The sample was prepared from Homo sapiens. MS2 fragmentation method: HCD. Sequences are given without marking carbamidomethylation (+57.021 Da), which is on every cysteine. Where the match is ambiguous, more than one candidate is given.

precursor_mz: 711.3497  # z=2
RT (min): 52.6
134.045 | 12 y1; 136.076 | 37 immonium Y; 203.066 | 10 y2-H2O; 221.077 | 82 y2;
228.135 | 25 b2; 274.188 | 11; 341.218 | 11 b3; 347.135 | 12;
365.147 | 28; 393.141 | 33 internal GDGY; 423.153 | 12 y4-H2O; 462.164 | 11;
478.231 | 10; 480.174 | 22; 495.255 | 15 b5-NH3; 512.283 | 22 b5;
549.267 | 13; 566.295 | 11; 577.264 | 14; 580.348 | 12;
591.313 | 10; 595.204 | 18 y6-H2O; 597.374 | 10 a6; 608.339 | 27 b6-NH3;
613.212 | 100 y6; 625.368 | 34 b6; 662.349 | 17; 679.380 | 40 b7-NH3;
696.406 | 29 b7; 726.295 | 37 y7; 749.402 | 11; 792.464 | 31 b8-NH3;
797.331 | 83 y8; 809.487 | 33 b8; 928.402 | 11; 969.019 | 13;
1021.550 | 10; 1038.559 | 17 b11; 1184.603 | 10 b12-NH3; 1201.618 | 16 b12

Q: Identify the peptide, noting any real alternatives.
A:
  INLNGIAIGDGYSD	very high, 99%

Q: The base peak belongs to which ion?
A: m/z 613.212, ion y6, the last 6 residues (GDGYSD), charge 1+.